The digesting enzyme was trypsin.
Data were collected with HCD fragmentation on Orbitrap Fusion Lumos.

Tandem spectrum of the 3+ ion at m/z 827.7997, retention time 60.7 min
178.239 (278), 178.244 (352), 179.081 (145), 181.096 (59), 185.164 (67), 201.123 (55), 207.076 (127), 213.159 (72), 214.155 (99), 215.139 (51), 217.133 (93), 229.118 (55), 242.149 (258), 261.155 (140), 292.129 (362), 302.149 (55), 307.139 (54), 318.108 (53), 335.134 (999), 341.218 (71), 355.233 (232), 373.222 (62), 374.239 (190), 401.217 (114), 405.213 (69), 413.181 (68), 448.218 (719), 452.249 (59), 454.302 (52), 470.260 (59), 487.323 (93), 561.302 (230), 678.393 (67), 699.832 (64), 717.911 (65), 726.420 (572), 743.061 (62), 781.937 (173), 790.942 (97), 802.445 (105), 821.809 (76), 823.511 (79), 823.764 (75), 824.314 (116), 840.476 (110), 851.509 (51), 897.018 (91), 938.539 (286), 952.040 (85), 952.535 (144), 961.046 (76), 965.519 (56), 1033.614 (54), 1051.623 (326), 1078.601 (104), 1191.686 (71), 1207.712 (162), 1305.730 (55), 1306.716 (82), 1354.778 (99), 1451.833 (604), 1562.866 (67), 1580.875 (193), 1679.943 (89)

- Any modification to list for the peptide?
  Yes, namely carbamylation on the N-terminus.

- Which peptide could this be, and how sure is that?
  (carb)-YQLLQLVEPFGVISNHLILNK
Probability: 0.90

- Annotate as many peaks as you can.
  261.16 [y2], 374.24 [y3], 487.32 [y4], 851.51 [y7], 938.54 [y8], 1051.62 [y9], 1207.71 [y11], 1354.78 [y12], 1451.83 [y13], 726.42 [y13^2+], 1580.88 [y14], 790.94 [y14^2+], 1679.94 [y15], 840.48 [y15^2+], 897.02 [y16^2+], 961.05 [y17^2+], 207.08 [b1], 335.13 [b2], 448.22 [b3], 561.30 [b4], 802.45 [b6], 1033.61 [y9-H2O], 717.91 [y13-NH3^2+], 1562.87 [y14-H2O], 781.94 [y14-H2O^2+], 952.04 [y17-H2O^2+], 952.54 [y17-NH3^2+], 318.11 [b2-NH3], 179.08 [a1], 307.14 [a2], 185.16 [int(LV-CO)], 201.12 [int(IS)], 213.16 [int(LV)], 214.16 [int(QL-CO)], 229.12 [int(VE)], 242.15 [int(QL)], 302.15 [int(PFG)], 341.22 [int(QLV)], 355.23 [int(QLL)], 401.22 [int(PFGV)], 454.30 [int(LQLV)], 470.26 [int(QLVE)]